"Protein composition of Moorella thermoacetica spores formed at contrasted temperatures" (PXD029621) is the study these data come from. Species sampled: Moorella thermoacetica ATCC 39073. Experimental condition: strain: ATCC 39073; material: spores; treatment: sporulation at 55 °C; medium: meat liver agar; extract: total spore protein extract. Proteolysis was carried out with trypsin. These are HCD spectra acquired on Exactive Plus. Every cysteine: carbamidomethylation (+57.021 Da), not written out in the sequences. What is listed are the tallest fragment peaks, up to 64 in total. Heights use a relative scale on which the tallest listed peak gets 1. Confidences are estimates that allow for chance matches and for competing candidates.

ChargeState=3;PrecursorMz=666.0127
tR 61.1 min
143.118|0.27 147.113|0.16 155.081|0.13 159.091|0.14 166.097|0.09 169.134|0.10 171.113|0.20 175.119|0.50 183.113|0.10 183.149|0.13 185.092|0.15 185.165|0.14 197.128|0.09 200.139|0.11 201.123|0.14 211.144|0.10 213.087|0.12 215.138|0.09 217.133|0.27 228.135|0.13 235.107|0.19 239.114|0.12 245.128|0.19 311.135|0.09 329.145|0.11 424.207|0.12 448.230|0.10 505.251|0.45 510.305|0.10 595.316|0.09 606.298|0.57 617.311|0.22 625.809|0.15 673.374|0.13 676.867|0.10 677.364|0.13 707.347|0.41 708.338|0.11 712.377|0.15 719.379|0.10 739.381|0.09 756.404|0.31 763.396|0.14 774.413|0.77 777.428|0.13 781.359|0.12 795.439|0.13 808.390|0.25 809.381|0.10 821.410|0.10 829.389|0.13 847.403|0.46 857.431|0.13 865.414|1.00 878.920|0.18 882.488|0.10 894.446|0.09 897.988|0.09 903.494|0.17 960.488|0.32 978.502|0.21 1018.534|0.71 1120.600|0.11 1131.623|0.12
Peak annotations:
143.118 int LG-28
155.081 int GP
159.091 imm(W)
171.113 int LG
175.119 y1
200.139 int NL-28
217.133 int PF-28
228.135 int NL
245.128 int PF
424.207 y8-18^2
448.230 y3
505.251 y4
510.305 b5
606.298 y5
707.347 y6
756.404 b7-18
774.413 b7
808.390 y7
847.403 y8-18
857.431 y15^2
865.414 y8
960.488 y9-18
978.502 y9
1018.534 b9
1131.623 b10
Candidates, best first:
* KGPNLYTPFLGTTTGSWR 99%
Modifications: none
Measured neutral mass: 1995.016 Da